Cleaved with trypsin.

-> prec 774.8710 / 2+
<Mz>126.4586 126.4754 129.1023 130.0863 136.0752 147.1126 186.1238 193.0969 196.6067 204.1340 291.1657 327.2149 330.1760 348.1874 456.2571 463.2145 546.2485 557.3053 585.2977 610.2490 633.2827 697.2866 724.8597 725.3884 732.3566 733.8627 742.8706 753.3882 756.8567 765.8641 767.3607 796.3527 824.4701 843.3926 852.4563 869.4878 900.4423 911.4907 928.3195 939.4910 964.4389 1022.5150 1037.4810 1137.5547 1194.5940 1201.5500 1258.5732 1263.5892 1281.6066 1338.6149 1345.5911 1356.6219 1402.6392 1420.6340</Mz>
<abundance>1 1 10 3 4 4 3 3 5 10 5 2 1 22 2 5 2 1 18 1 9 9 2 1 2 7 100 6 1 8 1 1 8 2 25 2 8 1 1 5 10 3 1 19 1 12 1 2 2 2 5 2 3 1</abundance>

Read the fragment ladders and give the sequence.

From precursor m/z 774.8710 and charge 2+, the neutral mass comes to 1547.727 Da.

Here is the y series, read from the C-terminus and starting from water plus a proton (19.018):
y1 147.1126: +128.0948 = K
y2 204.1340: +57.0214 = G
y3 291.1657: +87.0317 = S
y4 348.1874: +57.0217 = G
y5 463.2145: +115.0271 = D
y6 610.2490: +147.0345 = M(+15.99)
y7 697.2866: +87.0376 = S
y8 796.3527: +99.0661 = V
y10 964.4389: +168.0862 = a gap that may be A + P (this step gives no order)
From the last y ion to the whole peptide (MH+): 584.30 = an unassigned stretch

The b ladder begins at 1.007 (a proton) and is read from the N-terminus:
b 327.2149: +326.2076 = an unassigned stretch
b 456.2571: +129.0422 = E
b 585.2977: +129.0406 = E
b 753.3882: +168.0905 = a gap that may be A + P (this step gives no order)
b 852.4563: +99.0681 = V
b 939.4910: +87.0347 = S
b 1201.5500: +262.0590 = a gap that may be D + M(+15.99) (this step gives no order)
b 1258.5732: +57.0232 = G
Difference between MH+ less water and the last b ion: 272.15 = an unassigned stretch

What the steps support is [326.2076 Da]EE[168.0905 Da]VSM(ox)DGSGK; they leave the rest open.

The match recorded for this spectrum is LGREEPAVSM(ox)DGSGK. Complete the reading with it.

326.2076 = LGR (calculated 326.207)
168.0905 = PA (calculated 168.090)
Calculated mass 1547.725 Da; observed 1547.727 Da.

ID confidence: 99%
Fragment annotation: 129.1023 is y1-H2O+, 130.0863 is y1-NH3+, 147.1126 is y1+, 186.1238 is y2-H2O+, 204.1340 is y2+, 291.1657 is y3+, 327.2149 is b3+, 330.1760 is y4-H2O+, 348.1874 is y4+, 456.2571 is b4+, 463.2145 is y5+, 546.2485 is y6-CH4SO+, 557.3053 is a5+, 585.2977 is b5+, 610.2490 is y6+, 633.2827 is y7-CH4SO+, 697.2866 is y7+, 725.3884 is a7+, 732.3566 is y8-CH4SO+, 742.8706 is precursor-CH4SO++, 753.3882 is b7+, 765.8641 is precursor-H2O++, 796.3527 is y8+, 852.4563 is b8+, 900.4423 is y10-CH4SO+, 911.4907 is a9+, 939.4910 is b9+, 964.4389 is y10+, 1137.5547 is b11-CH4SO+, 1201.5500 is b11+, 1258.5732 is b12+, 1281.6066 is b13-CH4SO+